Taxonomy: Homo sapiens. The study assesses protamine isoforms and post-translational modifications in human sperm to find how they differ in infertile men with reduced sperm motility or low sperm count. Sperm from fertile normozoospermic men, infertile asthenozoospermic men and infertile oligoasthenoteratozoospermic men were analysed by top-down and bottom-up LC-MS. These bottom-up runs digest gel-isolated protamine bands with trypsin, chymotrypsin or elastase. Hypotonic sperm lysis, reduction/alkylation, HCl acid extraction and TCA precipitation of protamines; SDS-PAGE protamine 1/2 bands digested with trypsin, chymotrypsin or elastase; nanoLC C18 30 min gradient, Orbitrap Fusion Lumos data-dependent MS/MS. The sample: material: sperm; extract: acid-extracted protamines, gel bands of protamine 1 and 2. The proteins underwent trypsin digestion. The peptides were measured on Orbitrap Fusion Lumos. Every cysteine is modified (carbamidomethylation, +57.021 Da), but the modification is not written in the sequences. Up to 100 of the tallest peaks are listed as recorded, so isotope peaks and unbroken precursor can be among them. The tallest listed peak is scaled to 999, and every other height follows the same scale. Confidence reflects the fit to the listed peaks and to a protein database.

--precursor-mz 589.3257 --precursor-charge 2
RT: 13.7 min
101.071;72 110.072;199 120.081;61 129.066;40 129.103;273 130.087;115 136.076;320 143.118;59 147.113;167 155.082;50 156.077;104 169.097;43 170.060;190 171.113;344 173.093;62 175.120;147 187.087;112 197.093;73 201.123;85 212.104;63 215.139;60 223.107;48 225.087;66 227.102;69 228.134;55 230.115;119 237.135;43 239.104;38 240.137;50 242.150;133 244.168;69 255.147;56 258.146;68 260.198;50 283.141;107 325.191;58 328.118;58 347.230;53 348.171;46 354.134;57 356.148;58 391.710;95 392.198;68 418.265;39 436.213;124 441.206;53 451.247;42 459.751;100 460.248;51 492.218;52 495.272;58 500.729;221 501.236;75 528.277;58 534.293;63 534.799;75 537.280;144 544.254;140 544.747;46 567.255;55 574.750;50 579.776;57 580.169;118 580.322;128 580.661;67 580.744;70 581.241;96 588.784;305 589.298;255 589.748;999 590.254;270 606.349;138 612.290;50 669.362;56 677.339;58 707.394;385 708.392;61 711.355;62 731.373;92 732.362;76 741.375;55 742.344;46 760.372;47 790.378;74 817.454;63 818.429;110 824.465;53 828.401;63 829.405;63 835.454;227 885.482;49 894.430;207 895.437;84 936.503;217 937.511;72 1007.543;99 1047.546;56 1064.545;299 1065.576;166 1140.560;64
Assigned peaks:
| m/z | ion |
|---|---|
| 147.113 | y1 |
| 260.198 | y2 |
| 347.230 | y3 |
| 418.265 | y4 |
| 606.349 | y6 |
| 707.394 | y7 |
| 835.454 | y8 |
| 936.503 | y9 |
| 1007.543 | y10 |
| 171.113 | b2 |
| 242.150 | b3 |
| 129.103 | y1-18 |
| 130.087 | y1-17 |
| 818.429 | y8-17 |
| 459.751 | y9-18^2+ |
| 495.272 | y10-18^2+ |
| 1047.546 | y11-17 |
| 325.191 | b4-18 |
| 143.118 | a2 |
| 580.322 | prec-18^2+ |
| 212.104 | int GAT-18 |
| 230.115 | int GAT |
| 101.071 | immonium Q |
| 708.392 | y7 iso1 |
| 937.511 | y9 iso1 |
Interpretation: IGATQTSTASLK (near certain, 99%)
Calculated mass: 1176.6350 Da; Error: +1.6 ppm; Share of listed intensity explained: 29%; Bonds covered: 9 of 11; Residues the ladder does not order: I1-G2, S7-T8